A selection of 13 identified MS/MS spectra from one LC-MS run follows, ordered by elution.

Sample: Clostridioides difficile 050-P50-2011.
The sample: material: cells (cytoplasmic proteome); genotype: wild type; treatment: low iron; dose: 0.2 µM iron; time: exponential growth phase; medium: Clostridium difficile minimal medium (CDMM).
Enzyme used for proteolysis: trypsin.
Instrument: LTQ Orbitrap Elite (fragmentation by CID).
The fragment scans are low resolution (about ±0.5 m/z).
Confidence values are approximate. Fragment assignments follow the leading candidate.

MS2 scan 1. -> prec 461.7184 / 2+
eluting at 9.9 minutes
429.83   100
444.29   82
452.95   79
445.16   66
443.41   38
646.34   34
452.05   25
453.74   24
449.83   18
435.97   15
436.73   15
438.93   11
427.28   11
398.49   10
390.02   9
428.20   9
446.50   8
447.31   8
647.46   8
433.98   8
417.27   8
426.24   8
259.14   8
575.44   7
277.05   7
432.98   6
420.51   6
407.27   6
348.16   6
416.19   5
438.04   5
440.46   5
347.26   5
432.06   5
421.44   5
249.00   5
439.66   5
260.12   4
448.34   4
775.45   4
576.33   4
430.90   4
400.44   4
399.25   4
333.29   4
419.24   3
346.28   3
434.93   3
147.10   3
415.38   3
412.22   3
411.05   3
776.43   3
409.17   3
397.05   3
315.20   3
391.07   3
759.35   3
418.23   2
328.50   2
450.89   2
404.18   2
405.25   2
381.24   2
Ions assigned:
mz,ion
147.10,y1 +K
347.26,y3 +SI
575.44,y5 +NN
646.34,y6 +A
775.45,y7 +E
277.05,b2 +M[Oxidation]E
348.16,b3 +A
259.14,b2-H2O
759.35,b7-NH3
249.00,a2
444.29,b4-H2O or y4-NH3
452.95,parent-H2O++
647.46,y6 iso1
Top hit: M[Oxidation]EANNSIK
Reliability: 0.99

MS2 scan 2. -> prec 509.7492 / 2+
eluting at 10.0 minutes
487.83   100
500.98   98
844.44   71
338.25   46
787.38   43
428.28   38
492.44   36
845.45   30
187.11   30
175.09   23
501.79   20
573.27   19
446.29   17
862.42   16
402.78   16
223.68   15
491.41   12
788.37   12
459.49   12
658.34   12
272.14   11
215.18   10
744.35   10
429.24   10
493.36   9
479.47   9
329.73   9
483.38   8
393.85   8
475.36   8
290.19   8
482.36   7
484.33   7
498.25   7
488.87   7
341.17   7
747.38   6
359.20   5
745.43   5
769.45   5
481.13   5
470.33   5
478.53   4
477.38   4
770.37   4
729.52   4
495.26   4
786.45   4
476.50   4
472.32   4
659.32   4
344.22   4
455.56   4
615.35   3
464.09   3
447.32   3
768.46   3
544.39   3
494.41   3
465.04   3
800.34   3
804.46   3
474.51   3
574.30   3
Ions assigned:
mz,ion
175.09,y1 +R
290.19,y2 +D
446.29,y3 +R
338.25,y5++ +ND
804.46,y6 +E
402.78,y6++
459.49,y7++ +I
215.18,b2 +TI
344.22,b3 +E
573.27,b5 +ND
729.52,b6 +R
844.44,b7 +D
428.28,y3-H2O
658.34,y5-NH3
786.45,y6-H2O
787.38,y6-NH3
393.85,y6-H2O++
187.11,a2
272.14,y2-H2O or y4-H2O++
500.98,parent-H2O++
447.32,y3 iso1
574.30,b5 iso1
659.32,y5-NH3 iso1
788.37,y6-NH3 iso1
845.45,b7 iso1
Top hit: TIENDRDR
Reliability: 0.99

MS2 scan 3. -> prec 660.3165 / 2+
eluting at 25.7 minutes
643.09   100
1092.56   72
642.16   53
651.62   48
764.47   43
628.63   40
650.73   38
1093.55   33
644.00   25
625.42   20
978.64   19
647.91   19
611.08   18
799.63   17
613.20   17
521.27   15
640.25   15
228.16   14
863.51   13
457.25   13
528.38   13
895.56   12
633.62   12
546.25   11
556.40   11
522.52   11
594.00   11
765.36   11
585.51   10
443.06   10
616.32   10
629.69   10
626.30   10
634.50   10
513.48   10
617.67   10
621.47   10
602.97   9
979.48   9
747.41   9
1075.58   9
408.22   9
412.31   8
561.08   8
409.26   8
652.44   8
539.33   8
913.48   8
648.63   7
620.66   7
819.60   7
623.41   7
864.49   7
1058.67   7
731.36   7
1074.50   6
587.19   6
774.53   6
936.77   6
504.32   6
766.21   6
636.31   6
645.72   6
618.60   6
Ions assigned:
mz,ion
408.22,y3 +M[Oxidation]NK
521.27,y4 +I
764.47,y6 +NE
863.51,y7 +V
978.64,y8 +D
1092.56,y9 +N
611.08,y10++ +Q
228.16,b2 +VQ
457.25,b4 +ND
556.40,b5 +V
799.63,b7 +NE
504.32,y4-NH3
747.41,y6-NH3
1074.50,y9-H2O
1075.58,y9-NH3
539.33,b5-NH3
895.56,b8-NH3
651.62,parent-H2O++
765.36,y6 iso1
864.49,y7 iso1
979.48,y8 iso1
1093.55,y9 iso1
Top hit: VQNDVNEIM[Oxidation]NK
Reliability: 0.99

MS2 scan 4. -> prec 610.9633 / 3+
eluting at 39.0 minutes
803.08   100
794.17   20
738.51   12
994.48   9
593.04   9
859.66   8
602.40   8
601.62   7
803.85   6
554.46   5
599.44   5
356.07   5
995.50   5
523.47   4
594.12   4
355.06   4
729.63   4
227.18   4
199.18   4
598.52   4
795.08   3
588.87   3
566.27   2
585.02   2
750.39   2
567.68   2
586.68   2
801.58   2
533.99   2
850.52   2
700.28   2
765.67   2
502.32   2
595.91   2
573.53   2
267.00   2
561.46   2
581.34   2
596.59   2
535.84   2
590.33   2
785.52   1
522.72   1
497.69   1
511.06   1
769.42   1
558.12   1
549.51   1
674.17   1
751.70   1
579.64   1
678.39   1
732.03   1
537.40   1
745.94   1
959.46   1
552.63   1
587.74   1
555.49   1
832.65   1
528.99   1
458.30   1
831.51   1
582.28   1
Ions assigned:
mz,ion
738.51,y12++
803.08,y13++ +E
859.66,y14++ +I
227.18,b2 +II
566.27,b10++
199.18,a2
794.17,y13-H2O++ or y13-NH3++
Top hit: IIEEDKSTNTYENFK
Reliability: 0.99

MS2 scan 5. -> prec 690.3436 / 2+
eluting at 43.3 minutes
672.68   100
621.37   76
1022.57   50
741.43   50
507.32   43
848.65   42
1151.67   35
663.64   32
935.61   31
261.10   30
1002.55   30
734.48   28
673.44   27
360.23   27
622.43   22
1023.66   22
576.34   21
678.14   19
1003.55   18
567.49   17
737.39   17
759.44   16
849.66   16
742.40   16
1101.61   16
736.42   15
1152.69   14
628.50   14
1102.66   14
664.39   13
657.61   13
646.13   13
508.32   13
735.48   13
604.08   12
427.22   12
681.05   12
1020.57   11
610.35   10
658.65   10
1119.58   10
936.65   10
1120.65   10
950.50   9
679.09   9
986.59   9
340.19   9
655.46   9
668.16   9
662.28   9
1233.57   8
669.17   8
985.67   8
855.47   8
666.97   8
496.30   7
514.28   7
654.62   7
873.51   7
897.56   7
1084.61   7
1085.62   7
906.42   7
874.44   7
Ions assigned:
mz,ion
261.10,y2 +NK
360.23,y3 +V
507.32,y4 +F
621.37,y5 +N
734.48,y6 +L
848.65,y7 +N
935.61,y8 +S
1022.57,y9 +S
1151.67,y10 +E
576.34,y10++
759.44,b7
873.51,b8 +N
1020.57,b9 +F
1119.58,b10 +V
1233.57,b11 +N
340.19,b3-H2O
427.22,b4-H2O
514.28,b5-H2O
741.43,b7-H2O
855.47,b8-H2O
1002.55,b9-H2O
1101.61,b10-H2O
508.32,y4 iso1
622.43,y5 iso1
735.48,y6 iso1
849.66,y7 iso1
936.65,y8 iso1
1003.55,b9-H2O iso1
1023.66,y9 iso1
1102.66,b10-H2O iso1
1152.69,y10 iso1
Top hit: EVESSNLNFVNK
Reliability: 0.99

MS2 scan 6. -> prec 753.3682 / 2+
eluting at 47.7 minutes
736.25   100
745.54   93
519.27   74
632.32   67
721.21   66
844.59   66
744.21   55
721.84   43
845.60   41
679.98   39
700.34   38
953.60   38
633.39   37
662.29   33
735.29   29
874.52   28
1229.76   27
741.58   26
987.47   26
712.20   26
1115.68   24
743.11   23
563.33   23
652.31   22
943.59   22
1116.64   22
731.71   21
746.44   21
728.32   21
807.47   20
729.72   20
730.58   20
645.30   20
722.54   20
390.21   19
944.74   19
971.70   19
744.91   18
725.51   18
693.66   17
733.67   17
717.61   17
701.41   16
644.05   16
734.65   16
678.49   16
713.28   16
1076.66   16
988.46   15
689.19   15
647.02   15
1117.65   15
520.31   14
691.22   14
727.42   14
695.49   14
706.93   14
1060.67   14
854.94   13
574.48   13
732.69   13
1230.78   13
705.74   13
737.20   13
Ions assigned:
mz,ion
390.21,y3 +NTR
519.27,y4 +E
632.32,y5 +L
745.54,y6 +L
844.59,y7 +V
943.59,y8 +V
1115.68,y10 +GD
1229.76,y11 +N
679.98,y12++ +E
563.33,b5
662.29,b6 +V
874.52,b8 +VL
987.47,b9 +L
645.30,b6-NH3
744.21,parent-H2O++
520.31,y4 iso1
633.39,y5 iso1
746.44,y6 iso1
845.60,y7 iso1
988.46,b9 iso1
1230.78,y11 iso1
Top hit: M[Oxidation]ENGDVVLLENTR
Reliability: 0.99

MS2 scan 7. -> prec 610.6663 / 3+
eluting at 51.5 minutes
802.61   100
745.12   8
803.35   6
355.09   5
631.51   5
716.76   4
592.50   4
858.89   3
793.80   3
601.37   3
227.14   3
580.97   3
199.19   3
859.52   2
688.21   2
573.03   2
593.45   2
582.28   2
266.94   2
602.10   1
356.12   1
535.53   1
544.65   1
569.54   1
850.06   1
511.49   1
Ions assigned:
mz,ion
580.97,y10++
631.51,y11++ +T
716.76,y13++ +GI
745.12,y14++ +G
802.61,y15++ +D
858.89,y16++ +I
227.14,b2 +LI
601.37,y5-NH3
199.19,a2
Top hit: LIDGGITGEENIKEITK
Reliability: 0.90

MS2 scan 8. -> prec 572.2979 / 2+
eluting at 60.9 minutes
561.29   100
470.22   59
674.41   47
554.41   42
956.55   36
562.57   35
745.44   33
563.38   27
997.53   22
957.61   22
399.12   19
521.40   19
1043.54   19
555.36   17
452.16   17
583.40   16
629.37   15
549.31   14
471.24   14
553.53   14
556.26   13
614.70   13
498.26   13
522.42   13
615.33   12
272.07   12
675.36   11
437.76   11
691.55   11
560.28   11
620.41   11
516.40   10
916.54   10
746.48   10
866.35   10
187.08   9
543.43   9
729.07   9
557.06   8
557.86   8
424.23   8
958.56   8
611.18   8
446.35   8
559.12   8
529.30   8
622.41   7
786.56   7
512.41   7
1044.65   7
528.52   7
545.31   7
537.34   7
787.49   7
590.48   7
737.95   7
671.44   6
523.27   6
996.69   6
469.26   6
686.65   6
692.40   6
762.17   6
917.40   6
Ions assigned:
mz,ion
446.35,y4
561.29,y5 +D
674.41,y6 +L
745.44,y7 +A
437.76,y8++ +E
399.12,b4
470.22,b5 +A
583.40,b6 +L
997.53,b10
452.16,b5-H2O
866.35,b9-H2O
471.24,b5 iso1
675.36,y6 iso1
746.48,y7 iso1
Top hit: [Gln->pyro-Glu]-QSAEALDSVLK
Reliability: 0.99

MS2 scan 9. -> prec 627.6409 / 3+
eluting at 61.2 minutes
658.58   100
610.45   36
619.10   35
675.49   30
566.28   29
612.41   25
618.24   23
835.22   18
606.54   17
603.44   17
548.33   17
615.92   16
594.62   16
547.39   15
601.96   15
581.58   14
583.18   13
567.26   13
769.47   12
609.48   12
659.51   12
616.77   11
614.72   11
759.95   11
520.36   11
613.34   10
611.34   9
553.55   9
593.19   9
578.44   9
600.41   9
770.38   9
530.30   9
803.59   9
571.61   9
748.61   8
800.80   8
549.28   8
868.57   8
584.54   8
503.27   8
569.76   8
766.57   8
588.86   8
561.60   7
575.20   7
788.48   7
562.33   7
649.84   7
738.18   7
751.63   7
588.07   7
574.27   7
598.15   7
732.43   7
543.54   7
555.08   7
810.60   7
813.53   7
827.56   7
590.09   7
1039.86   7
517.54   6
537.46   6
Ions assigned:
mz,ion
547.39,y5
675.49,y6 +Q
788.48,y7 +I
658.58,y12++
751.63,y14++ +SV
530.30,y5-NH3
548.33,b5-H2O
732.43,b7-H2O
566.28,b5 or y10++
Top hit: YSESVPSVEDIQDSVVK
Reliability: 0.90

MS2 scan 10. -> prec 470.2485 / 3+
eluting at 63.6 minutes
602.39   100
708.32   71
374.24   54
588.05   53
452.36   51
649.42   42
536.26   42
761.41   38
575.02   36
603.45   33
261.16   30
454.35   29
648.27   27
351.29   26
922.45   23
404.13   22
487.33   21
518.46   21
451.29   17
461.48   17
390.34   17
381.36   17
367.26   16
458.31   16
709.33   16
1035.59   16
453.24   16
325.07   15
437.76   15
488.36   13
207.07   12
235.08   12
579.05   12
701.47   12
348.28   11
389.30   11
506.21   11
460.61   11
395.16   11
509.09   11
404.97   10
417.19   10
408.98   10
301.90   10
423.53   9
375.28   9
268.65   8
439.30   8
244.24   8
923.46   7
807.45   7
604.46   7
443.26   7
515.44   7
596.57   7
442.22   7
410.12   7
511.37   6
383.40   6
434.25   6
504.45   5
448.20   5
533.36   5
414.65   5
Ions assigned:
mz,ion
261.16,y3 +GGK
374.24,y4 +I
487.33,y5 +I
602.39,y6 +D
301.90,y6++
701.47,y7 +V
351.29,y7++
408.98,y8++ +D
452.36,y9++ +S
588.05,y12++ +LGT
235.08,b2 +SF
348.28,b3 +L
506.21,b5 +GT
708.32,b7 +SD
807.45,b8 +V
404.13,b8++
922.45,b9 +D
1035.59,b10 +I
518.46,b10++
575.02,b11++ +I
443.26,y9-H2O++
395.16,b8-H2O++
207.07,a2
375.28,y4 iso1
709.33,b7 iso1
923.46,b9 iso1
Top hit: SFLGTSDVDIIGGK
Reliability: 0.99

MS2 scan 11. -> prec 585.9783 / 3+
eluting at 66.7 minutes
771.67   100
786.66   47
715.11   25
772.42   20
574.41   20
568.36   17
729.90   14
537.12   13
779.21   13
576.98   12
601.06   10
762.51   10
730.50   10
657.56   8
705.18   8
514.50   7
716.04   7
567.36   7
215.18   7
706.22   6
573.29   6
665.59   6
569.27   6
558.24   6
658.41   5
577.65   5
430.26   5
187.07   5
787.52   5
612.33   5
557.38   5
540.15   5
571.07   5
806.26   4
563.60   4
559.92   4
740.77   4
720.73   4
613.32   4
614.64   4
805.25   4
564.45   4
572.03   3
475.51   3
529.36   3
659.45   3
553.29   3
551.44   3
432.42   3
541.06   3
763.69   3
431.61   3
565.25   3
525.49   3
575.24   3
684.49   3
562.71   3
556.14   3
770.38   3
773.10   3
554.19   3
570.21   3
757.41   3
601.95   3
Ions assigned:
mz,ion
684.49,y6
601.06,y11++
715.11,y13++ +DI
771.67,y14++ +I
215.18,b2 +TL
537.12,y5 or b10++
Top hit: TLIDIATKDTFGM[Oxidation]VSK
Reliability: 0.99

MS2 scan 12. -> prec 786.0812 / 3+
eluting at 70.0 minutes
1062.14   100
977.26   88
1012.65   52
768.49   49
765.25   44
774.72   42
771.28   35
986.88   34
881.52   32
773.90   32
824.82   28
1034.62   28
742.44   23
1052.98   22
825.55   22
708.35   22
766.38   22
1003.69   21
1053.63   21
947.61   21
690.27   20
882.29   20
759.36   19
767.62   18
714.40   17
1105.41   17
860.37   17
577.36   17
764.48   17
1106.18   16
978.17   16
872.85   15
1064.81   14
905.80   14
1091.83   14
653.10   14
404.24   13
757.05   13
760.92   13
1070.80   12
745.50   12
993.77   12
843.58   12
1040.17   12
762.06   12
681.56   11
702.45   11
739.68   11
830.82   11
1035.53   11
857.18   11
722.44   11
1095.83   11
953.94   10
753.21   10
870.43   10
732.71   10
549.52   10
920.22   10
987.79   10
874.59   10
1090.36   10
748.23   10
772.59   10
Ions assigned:
mz,ion
404.24,y4
745.50,y7 +QNV
860.37,y8 +D
947.61,y9 +S
1034.62,y10 +S
768.49,y15++
881.52,y17++ +IL
986.88,y19++ +PI
1070.80,y21++ +PA
708.35,b7
993.77,b10 +LAT
870.43,b17++
977.26,b19++ +NV
1012.65,b20++ +A
1062.14,b21++ +V
577.36,b6-H2O
874.59,b9-H2O
1035.53,y10 iso1
Top hit: ESPAPIILATDTLSSDQNVAVSK
Reliability: 0.99

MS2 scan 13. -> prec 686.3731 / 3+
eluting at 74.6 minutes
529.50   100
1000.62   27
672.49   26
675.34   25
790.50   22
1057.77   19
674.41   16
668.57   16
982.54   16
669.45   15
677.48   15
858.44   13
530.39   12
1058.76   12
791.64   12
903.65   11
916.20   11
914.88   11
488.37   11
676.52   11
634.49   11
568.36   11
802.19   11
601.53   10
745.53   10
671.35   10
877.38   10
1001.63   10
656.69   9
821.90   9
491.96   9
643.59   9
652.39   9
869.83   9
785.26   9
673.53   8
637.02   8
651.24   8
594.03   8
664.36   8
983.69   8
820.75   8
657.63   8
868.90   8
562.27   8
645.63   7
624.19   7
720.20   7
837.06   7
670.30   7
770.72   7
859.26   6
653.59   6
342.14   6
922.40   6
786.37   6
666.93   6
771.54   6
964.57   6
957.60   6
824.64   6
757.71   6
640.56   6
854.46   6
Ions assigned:
mz,ion
562.27,y5
675.34,y6 +I
790.50,y7 +D
903.65,y8 +L
1057.77,y10 +PG
529.50,y10++
594.03,y11++ +E
745.53,y14++ +DST
802.19,y15++ +I
858.44,y16++ +I
916.20,y17++ +D
342.14,b3 +IID
568.36,b5 +II
1000.62,b9
634.49,b12++ +PGL
491.96,b9-H2O++
676.52,y6 iso1
791.64,y7 iso1
1001.63,b9 iso1
1058.76,y10 iso1
Top hit: IIDIIDSTEPGLDIQISSK
Reliability: 0.99